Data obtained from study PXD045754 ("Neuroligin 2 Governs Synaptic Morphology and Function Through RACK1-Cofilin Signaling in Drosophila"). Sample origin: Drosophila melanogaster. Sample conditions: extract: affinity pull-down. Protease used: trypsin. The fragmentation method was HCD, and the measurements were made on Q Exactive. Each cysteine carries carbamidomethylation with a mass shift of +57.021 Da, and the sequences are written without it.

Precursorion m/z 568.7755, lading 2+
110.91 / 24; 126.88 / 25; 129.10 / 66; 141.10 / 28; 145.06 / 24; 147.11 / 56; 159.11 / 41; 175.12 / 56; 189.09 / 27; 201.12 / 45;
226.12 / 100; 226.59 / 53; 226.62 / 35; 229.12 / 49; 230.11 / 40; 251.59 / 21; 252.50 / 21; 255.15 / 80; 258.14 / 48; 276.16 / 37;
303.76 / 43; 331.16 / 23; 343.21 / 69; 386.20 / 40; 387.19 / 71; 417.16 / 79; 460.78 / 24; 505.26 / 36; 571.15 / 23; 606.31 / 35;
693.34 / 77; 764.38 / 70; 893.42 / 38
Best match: GSVEASTTQEK (confidence 99%)
Modified residues: none | Formula: C45H77N13O21 | Mass error: +0.7 ppm | Explained intensity: 57% | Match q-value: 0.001 | Source protein: Short stop, isoform H (shot, A1Z9J3) | Precursor neutral mass: 1135.536 Da
Interpreted peaks: 129.10 is y1-H2O, 145.06 is b2, 147.11 is y1, 189.09 is ST internal, 201.12 is VE-CO internal, 226.12 is b3-H2O, 229.12 is VE internal, 230.11 is TQ internal, 258.14 is y2-H2O, 276.16 is y2, 386.20 is y3-H2O, 387.19 is y3-NH3, 505.26 is y4, 606.31 is y5, 693.34 is y6, 764.38 is y7, 893.42 is y8